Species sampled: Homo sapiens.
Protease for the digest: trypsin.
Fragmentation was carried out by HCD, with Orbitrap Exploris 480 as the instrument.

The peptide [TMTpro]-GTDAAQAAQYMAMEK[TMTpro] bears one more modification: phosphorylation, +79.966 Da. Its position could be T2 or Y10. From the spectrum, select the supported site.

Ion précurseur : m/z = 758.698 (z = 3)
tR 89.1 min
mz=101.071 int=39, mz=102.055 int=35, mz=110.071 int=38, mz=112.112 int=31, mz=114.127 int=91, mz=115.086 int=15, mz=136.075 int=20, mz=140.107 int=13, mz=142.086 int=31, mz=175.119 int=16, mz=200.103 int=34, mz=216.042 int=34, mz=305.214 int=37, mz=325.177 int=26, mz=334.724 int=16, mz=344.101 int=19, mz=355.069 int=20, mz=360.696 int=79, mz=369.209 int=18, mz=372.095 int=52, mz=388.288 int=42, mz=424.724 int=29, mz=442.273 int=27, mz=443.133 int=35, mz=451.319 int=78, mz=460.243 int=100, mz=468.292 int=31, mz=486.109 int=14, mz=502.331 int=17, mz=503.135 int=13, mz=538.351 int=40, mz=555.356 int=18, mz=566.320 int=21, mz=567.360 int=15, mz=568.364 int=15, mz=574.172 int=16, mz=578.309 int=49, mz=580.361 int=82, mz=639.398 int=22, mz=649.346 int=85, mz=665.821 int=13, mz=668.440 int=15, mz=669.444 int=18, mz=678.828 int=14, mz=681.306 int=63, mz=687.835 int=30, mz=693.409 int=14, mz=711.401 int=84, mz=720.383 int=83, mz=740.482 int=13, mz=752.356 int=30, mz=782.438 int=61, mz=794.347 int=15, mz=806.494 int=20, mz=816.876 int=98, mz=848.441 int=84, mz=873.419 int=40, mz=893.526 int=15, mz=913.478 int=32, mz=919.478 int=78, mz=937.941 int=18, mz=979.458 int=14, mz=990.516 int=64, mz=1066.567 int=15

Site assignment: Y10 ([TMTpro]-GTDAAQAAQY[Phospho]MAMEK[TMTpro]). b(4) at 649.346, b(5) at 720.383 and b(6) at 848.441 will fit Y10 but will not fit T2.

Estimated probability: 99%
Marked peaks: 101.071 imm Q, 102.055 imm E, 136.075 imm Y, 216.042 imm Y(ph), 305.214 tag ion, 443.133 int(AQY[Phospho]), 451.319 y(1), 503.135 int(QY[Phospho]M), 574.172 int(AQY[Phospho]M), 578.309 b(3), 580.361 y(2), 649.346 b(4), 711.401 y(3), 720.383 b(5), 782.438 y(4), 848.441 b(6), 913.478 y(5), 919.478 b(7), 990.516 b(8)